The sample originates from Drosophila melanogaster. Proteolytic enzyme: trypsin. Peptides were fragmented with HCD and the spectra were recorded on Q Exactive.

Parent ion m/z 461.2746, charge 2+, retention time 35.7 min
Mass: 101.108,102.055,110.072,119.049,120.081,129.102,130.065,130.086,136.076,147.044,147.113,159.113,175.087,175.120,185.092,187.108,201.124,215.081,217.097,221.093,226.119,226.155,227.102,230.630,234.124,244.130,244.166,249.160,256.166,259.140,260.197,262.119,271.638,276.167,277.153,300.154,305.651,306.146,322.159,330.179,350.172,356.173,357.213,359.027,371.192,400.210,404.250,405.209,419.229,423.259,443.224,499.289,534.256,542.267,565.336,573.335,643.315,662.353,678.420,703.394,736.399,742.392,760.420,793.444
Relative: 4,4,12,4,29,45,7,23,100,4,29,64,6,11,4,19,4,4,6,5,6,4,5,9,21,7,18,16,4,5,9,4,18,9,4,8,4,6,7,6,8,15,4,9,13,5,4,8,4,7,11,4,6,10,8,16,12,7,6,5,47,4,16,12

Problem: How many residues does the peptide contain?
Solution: 9 residues in total.

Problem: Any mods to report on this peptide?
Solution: No, nothing to report.

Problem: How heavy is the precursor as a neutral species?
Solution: Neutral mass = 2 × (m/z − 1.00728) = 920.535 Da.

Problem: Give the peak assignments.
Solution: y1 = 147.113, y2 = 260.197, y6 = 678.420, b2 = 187.108, b3 = 244.130, b7 = 662.353, y1-18 = 129.102, y1-17 = 130.086, b3-18 = 226.119, a2 = 159.113, internal-AISF = 419.229, imm. K = 101.108, imm. F = 120.081

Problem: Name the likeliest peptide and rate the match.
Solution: VSGAISFLK
Match confidence: strong, 90%
Lower-ranked matches: none

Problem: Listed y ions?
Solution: y1, y2 and y6.

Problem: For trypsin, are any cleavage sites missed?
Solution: None were missed.

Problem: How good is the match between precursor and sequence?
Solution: m/z calculated: 461.2738. Resulting error: +1.7 ppm.

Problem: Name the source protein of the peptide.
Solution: Male fertility factor kl5 (kl-5, Q5LJN5), residues 590 to 598.